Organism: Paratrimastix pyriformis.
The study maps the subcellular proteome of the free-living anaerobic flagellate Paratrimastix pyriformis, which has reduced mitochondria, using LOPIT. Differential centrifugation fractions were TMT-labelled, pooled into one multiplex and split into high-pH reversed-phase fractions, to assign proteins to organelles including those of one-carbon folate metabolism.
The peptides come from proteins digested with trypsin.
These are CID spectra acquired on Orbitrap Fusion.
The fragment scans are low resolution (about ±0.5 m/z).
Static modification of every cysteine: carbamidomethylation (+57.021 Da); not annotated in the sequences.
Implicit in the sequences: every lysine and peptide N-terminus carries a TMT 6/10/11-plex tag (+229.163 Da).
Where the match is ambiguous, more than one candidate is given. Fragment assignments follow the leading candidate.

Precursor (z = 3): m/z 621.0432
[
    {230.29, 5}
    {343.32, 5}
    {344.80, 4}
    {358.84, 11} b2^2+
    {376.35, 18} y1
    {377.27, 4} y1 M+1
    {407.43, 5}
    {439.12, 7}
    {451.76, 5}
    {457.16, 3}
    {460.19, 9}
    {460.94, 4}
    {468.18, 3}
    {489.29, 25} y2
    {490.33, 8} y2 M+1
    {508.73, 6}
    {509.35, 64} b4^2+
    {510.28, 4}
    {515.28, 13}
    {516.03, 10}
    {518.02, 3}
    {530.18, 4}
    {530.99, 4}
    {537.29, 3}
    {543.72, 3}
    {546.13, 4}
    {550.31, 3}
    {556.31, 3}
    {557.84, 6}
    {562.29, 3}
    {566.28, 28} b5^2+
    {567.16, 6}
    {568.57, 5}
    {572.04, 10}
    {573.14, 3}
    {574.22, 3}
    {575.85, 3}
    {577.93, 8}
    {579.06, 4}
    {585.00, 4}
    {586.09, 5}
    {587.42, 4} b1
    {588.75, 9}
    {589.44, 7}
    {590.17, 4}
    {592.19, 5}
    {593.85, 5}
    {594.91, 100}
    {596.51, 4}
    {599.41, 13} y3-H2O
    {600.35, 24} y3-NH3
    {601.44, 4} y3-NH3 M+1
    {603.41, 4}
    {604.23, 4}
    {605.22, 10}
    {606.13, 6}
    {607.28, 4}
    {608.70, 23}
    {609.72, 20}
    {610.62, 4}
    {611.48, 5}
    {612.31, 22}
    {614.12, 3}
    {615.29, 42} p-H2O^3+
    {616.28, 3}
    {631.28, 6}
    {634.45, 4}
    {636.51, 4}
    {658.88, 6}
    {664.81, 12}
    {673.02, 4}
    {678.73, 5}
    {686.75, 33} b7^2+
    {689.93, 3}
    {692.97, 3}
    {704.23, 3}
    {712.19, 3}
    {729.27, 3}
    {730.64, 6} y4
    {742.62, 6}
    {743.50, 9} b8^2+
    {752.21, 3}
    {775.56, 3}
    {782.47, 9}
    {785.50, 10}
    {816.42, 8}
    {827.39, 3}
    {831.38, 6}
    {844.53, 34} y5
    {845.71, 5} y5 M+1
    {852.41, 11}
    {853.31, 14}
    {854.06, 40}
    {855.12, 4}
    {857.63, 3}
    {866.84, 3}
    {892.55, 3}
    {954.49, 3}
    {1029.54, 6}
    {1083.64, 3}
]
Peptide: KEWDNLQLK
Estimated probability: 0.99
Molecular formula: C77[13C]12H144N17[15N]3O22; Mass error: +0.0 ppm; Share of listed intensity explained: 35%; Protein: Ribosome biogenesis regulatory protein (PAPYR_9648, A0ABQ8U7W7); Observed mass: 1860.108 Da; Order not fixed by the main ion series: W3-D4, L6-Q7